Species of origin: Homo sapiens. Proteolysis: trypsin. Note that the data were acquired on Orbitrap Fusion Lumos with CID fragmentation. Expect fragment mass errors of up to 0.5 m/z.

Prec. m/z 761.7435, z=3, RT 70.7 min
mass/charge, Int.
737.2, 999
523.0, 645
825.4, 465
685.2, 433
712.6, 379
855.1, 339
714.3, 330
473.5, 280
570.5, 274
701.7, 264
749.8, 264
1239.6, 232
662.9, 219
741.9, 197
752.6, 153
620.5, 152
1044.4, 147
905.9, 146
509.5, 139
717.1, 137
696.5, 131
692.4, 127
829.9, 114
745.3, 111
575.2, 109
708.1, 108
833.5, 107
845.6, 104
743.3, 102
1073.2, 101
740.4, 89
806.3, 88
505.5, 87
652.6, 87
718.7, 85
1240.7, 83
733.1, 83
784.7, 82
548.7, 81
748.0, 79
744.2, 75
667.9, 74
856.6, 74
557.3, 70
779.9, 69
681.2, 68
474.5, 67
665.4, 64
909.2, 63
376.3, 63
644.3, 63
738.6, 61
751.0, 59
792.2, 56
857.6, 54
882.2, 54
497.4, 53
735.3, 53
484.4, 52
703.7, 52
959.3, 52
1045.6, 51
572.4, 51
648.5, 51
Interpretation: [Acetyl]-TSPC[Carbamidomethyl]SPPLK[TMT6plex]PPIS[Phospho]PPK[TMT6plex]
Chance of being right: 0.99
Also possible: nothing close
Monoisotopic mass: 2282.2151 Da; Explained intensity: 47%; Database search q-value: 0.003; Protein match: Actin maturation protease (ACTMAP, Q5BKX5); Protein's organism: Homo sapiens; Precursor neutral mass: 2282.209 Da; Order not fixed by the main ion series: P3-S5, P6-L8, P10-I12
Marked peaks: y1 376.3 | y7(2+) 523.0 | b5-H2O 557.3 | y3 570.5 | b5 575.2 | b9(2+) 620.5 | y14(3+) 685.2 | y8(2+) 701.7 | y15(3+) 714.3 | y4 737.2 | y10(2+) or y11-H3PO4(2+) 806.3 | y5-NH3 833.5 | y11(2+) 855.1 | b14(2+) or b15-H3PO4(2+) 905.9 | y7 1044.4 | y7 M+1 1045.6 | b9 1239.6 | b9 M+1 1240.7